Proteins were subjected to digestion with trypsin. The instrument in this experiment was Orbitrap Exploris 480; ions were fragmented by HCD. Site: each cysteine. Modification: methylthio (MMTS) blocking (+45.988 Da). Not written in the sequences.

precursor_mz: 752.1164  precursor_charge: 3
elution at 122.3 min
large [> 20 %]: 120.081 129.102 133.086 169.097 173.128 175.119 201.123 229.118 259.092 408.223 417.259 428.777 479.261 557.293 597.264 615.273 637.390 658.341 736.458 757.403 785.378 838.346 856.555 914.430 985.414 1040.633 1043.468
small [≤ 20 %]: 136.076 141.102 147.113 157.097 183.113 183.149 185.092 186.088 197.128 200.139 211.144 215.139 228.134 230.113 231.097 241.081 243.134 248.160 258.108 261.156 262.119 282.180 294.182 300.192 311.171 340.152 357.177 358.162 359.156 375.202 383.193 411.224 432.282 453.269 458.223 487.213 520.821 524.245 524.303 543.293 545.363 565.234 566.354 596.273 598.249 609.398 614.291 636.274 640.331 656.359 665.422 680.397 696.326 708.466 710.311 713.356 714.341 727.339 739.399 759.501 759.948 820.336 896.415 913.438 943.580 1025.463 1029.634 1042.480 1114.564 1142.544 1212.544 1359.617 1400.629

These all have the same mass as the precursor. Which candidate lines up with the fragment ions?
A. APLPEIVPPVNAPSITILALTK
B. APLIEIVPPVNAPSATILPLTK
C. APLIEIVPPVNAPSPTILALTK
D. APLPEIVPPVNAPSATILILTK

C = APLIEIVPPVNAPSPTILALTK.

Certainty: 99%
Peak identities: 147.113 (y1), 248.160 (y2), 432.282 (y4), 545.363 (y5), 759.501 (y7), 856.555 (y8), 428.777 (y8++), 943.580 (y9), 1040.633 (y10), 520.821 (y10++), 759.948 (y15++), 169.097 (b2), 282.180 (b3), 524.303 (b5), 637.390 (b6), 736.458 (b7), 1029.634 (b10), 129.102 (y1-H2O), 141.102 (a2), 609.398 (a6), 708.466 (a7), 294.182 (int VPP), 311.171 (int PVN), 383.193 (int PSPT), 408.223 (int PPVN), 453.269 (int PLIE), 479.261 (int PPVNA), 566.354 (int PLIEI), 665.422 (int PLIEIV)